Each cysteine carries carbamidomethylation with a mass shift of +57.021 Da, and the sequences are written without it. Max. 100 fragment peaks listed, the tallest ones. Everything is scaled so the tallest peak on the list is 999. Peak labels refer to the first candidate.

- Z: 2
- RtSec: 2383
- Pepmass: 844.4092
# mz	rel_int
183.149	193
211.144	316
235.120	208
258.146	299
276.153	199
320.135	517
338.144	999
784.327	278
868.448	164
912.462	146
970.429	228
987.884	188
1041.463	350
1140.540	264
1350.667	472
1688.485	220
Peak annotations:
- 276.153: y2 +EK
- 784.327: y6
- 970.429: y8 +SV
- 1041.463: y9 +A
- 1140.540: y10 +V
- 1350.667: y12 +PL
- 338.144: b3 +EAH
- 258.146: y2-H2O
- 320.135: b3-H2O
- 183.149: internal-PL-CO
- 211.144: internal-PL
- 235.120: internal-HP
Candidate sequences:
1) EAHPLVASVCNAYEK, probability 0.90
Monoisotopic mass: 1686.8036 Da | Precursor mass error: +0.2 ppm | Cleavages seen: 6 of 14 | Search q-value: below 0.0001 | From protein: Perilipin-1 (PLIN1, O60240) | Location: 46-60 | Protein's organism: Homo sapiens | Stretches of unproven order: E1-H3, P4-L5, S8-V9, C10-Y13, E14-K15

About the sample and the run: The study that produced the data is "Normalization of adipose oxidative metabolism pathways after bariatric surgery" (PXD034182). Source species: Homo sapiens. Sample details: material: subcutaneous abdominal adipose tissue; clinical group: morbid obesity; time: baseline (at surgery). The protein sample was treated with trypsin for digestion. Instrument: Q Exactive HF, HCD.